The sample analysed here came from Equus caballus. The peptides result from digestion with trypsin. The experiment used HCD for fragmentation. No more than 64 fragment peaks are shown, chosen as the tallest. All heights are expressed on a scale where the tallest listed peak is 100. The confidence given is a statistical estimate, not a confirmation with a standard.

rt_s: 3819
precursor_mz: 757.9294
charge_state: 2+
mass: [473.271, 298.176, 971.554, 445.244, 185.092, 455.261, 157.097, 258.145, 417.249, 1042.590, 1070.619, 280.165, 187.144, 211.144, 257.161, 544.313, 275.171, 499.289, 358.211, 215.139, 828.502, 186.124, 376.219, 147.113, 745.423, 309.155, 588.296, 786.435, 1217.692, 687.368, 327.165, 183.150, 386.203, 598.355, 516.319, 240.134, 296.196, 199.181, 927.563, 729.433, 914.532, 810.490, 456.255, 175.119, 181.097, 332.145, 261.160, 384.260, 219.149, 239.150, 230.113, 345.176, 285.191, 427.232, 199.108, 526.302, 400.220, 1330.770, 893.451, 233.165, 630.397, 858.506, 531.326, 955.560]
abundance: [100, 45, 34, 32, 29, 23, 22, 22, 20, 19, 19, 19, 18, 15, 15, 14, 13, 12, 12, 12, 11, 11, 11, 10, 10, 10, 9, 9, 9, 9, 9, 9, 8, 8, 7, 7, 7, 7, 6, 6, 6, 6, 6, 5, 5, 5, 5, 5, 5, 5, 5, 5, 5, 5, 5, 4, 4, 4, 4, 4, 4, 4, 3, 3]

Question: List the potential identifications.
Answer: SPLFVGKVVDPTQK [secure, 99%]

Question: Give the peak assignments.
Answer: {"y1": 147.113, "a2": 157.097, "int(PT-H2O)": 181.097, "int(PL-CO)": 183.150, "b2": 185.092, "int(GK)": 186.124, "int(PT)": 199.108, "int(PL)": 211.144, "int(TQ)": 230.113, "int(LF-CO)": 233.165, "y2-H2O": 257.161, "y2-NH3": 258.145, "int(LF)": 261.160, "y2": 275.171, "b3-H2O": 280.165, "int(VGK)": 285.191, "b3": 298.176, "int(PTQ-H2O)": 309.155, "int(PTQ)": 327.165, "y3-H2O": 358.211, "y3": 376.219, "int(VGKV)": 384.260, "a4": 417.249, "b4-H2O": 427.232, "b4": 445.244, "y4-H2O": 455.261, "y4": 473.271, "a5": 516.319, "b5-H2O": 526.302, "b5": 544.313, "y5": 588.296, "y6": 687.368, "b7": 729.433, "y7": 786.435, "b8-H2O": 810.490, "b8": 828.502, "y8": 914.532, "b9": 927.563, "y9": 971.554, "b10": 1042.590, "y10": 1070.619, "y11": 1217.692, "y12": 1330.770}

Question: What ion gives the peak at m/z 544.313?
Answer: What appears at m/z 544.313 is b5, namely the first 5 residues (SPLFV), charge 1+.

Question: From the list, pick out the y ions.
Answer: y1, y2, y3, y4, y5, y6, y7, y8, y9, y10, y11 and y12.

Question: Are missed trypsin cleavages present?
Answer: Total missed: 1 (after K7).